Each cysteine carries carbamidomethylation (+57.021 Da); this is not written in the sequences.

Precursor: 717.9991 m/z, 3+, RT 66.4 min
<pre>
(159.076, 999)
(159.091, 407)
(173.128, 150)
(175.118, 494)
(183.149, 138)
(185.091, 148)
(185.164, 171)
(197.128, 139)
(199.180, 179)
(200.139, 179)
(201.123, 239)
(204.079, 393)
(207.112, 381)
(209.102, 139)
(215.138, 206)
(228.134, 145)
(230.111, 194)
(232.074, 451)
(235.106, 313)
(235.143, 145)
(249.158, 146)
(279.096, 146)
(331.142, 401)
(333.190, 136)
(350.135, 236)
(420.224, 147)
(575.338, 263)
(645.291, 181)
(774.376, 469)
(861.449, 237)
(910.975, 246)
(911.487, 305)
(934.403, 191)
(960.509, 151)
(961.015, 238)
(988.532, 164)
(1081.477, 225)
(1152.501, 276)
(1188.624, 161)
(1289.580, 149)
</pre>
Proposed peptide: SAADYLLEHAFCPEQSWK
Confidence: 0.99
Alternatives: none in contention
Modifications: only the fixed ones
Elemental formula: C97H138N24O30S
Calculated mass: 2150.9731 Da
Mass error: +1.1 ppm
Explained intensity: 36%
Backbone bonds with an ion: 9 of 17
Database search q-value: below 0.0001
Organism: Phaeodactylum tricornutum
Neutral mass: 2150.975 Da
Annotated peaks:
| m/z | ion |
|---|---|
| 159.076 | b2 |
| 159.091 | imm. W |
| 230.111 | b3 |
| 333.190 | y2 |
| 350.135 | ADY internal |
| 420.224 | y3 |
| 645.291 | y10++ |
| 774.376 | y6 |
| 934.403 | y7 |
| 1081.477 | y8 |
| 1152.501 | y9 |
| 1289.580 | y10 |

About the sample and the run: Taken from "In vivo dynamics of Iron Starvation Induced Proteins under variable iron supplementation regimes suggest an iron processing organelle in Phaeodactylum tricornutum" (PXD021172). The sample is from Phaeodactylum tricornutum. The sample: material: cells. Digestion was done with trypsin. The instrument in this experiment was Q Exactive Plus.